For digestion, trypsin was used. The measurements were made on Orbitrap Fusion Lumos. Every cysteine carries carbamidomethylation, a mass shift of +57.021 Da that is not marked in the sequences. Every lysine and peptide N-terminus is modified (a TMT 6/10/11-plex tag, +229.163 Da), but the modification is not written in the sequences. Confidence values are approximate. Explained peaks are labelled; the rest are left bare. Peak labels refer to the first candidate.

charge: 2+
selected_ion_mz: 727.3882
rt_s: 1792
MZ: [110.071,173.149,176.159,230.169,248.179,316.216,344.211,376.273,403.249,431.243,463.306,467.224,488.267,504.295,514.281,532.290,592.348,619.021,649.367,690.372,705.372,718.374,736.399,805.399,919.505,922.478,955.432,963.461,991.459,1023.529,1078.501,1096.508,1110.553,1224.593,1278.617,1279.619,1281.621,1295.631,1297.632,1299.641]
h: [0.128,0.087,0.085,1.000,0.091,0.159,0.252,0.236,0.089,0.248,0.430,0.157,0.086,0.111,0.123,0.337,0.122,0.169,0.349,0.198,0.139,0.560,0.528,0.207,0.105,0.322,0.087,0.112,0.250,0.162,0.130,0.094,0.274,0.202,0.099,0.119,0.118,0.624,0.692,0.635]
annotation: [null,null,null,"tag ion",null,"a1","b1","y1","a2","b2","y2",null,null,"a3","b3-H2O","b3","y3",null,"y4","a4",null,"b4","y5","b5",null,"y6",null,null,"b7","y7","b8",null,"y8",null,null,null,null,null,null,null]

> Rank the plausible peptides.
NSTWSGESK
Conf.: confident, 99%

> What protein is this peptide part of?
Nucleolin (NCL, A0ABI7ZIZ4), residues 522 to 530.